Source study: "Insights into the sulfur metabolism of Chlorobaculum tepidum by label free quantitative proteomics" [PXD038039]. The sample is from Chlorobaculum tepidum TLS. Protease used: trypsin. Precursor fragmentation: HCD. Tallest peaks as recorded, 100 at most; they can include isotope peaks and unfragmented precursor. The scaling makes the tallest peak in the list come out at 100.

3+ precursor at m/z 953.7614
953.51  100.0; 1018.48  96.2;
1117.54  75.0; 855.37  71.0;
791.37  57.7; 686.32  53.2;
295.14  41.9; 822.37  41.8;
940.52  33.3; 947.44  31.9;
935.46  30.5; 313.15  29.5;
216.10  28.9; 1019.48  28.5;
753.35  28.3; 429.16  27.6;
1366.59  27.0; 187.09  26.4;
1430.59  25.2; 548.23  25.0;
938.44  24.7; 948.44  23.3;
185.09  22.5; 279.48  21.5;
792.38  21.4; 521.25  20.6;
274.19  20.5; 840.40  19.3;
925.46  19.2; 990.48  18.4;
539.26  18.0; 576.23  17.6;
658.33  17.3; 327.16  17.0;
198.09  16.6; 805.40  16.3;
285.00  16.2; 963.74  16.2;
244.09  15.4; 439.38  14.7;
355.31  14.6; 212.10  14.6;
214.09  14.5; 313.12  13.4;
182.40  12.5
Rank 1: NTVSHFFNAVPSQPTDDFPADM(ox)MFK
Probability: 45%
Could also be: NTVSHFFNAVPSQPTDDFPADMM(ox)FK, probability 40%
Too few site-determining ions to place the modification firmly.
Organism: Chlorobaculum tepidum
Neutral mass: 2858.262 Da
Peak assignments for the first candidate: b2-H2O (198.09), b2 (216.10), internal-PSQ-H2O (295.14), internal-PSQ (313.15), internal-QPT (327.16), internal-PTDD (429.16), b5-H2O (521.25), b5 (539.26), internal-PTDDF (576.23), a6 (658.33), b6 (686.32), y7-CH4SO (791.37), y7-CH4SO isotope (792.38), b15-H2O^2+ (805.40), y7 (855.37), y8-CH4SO (938.44), b8 (947.44), b8 isotope (948.44), a9 (990.48), b9 (1018.48), b9 isotope (1019.48), b10 (1117.54), y12-CH4SO (1366.59), y12 (1430.59)